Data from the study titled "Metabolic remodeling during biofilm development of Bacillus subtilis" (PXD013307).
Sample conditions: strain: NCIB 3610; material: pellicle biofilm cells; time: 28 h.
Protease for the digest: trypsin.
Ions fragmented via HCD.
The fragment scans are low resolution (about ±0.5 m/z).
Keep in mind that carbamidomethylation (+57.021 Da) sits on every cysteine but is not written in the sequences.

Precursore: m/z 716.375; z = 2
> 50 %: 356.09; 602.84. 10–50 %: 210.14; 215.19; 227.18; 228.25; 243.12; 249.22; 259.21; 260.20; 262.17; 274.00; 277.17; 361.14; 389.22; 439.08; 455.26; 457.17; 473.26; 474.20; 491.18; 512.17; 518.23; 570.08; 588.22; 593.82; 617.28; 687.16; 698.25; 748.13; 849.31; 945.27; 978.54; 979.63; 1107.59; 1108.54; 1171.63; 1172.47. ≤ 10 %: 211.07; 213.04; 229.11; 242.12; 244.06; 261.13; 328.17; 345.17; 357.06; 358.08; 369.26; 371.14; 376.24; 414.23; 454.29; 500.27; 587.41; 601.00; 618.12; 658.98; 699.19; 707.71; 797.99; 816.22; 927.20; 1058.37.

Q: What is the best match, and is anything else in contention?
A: KVPEETMVEELK (prob. 99%)

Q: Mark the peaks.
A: [(210.14, "b2-H2O"), (242.12, "y2-H2O"), (243.12, "y2-NH3"), (260.20, "y2"), (371.14, "y3-H2O"), (389.22, "y3"), (454.29, "b4"), (500.27, "y4-H2O"), (518.23, "y4"), (602.84, "y10²⁺"), (617.28, "y5"), (618.12, "y5 isotope"), (748.13, "y6"), (849.31, "y7"), (978.54, "y8"), (979.63, "y8 isotope"), (1107.59, "y9"), (1108.54, "y9 isotope"), (1172.47, "b10")]

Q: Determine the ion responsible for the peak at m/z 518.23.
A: m/z 518.23 corresponds to y4, i.e. the last 4 residues (EELK), charge 1+.

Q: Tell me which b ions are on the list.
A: b4 and b10.